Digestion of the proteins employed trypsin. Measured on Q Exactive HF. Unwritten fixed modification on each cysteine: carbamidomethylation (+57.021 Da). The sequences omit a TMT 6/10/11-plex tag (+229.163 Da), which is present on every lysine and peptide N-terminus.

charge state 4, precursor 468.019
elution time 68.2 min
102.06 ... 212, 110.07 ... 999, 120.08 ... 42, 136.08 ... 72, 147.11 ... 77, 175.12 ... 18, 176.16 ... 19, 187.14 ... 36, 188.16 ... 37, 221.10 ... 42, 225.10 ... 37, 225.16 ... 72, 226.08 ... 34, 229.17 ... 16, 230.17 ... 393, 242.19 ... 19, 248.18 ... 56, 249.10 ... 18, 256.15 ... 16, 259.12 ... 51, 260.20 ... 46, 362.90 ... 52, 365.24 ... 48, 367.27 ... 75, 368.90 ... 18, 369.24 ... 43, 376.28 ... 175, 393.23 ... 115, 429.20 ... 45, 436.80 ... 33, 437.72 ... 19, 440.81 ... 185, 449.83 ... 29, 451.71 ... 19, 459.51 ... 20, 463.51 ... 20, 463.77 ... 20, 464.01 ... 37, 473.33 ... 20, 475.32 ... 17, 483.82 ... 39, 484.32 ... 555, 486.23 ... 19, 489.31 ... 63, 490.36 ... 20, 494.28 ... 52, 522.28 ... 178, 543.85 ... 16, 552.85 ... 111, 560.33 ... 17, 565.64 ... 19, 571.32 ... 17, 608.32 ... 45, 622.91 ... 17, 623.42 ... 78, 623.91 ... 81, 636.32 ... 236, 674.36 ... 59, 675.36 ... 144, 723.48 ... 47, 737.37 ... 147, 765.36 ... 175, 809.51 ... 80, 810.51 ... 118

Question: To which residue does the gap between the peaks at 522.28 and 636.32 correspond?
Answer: With a residue mass of 114.04, asparagine (N) matches the gap of 114.04.

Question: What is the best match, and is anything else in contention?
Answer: YENEHSFKK, firm

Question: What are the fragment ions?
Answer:
- immonium E, 102.06
- immonium H, 110.07
- immonium F, 120.08
- immonium Y, 136.08
- internal HS, 225.10
- tag ion, 230.17
- a1, 365.24
- y2²⁺, 367.27
- y5³⁺, 368.90
- y1, 376.28
- b1, 393.23
- y3²⁺, 440.81
- b5²⁺, 451.71
- prec-H2O⁴⁺, 463.51
- prec-NH3⁴⁺, 463.77
- prec-NH3⁴⁺ iso1, 464.01
- y4-H2O²⁺, 475.32
- y4²⁺, 484.32
- b6-H2O²⁺, 486.23
- a2, 494.28
- b2, 522.28
- y5-H2O²⁺, 543.85
- y5²⁺, 552.85
- a3, 608.32
- b3, 636.32
- a4, 737.37
- b4, 765.36

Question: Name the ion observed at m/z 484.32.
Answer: The signal at m/z 484.32 is annotated y4²⁺: the last 4 residues (SFKK), charge 2+.

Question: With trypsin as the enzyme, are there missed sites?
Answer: 1 in total, after K8.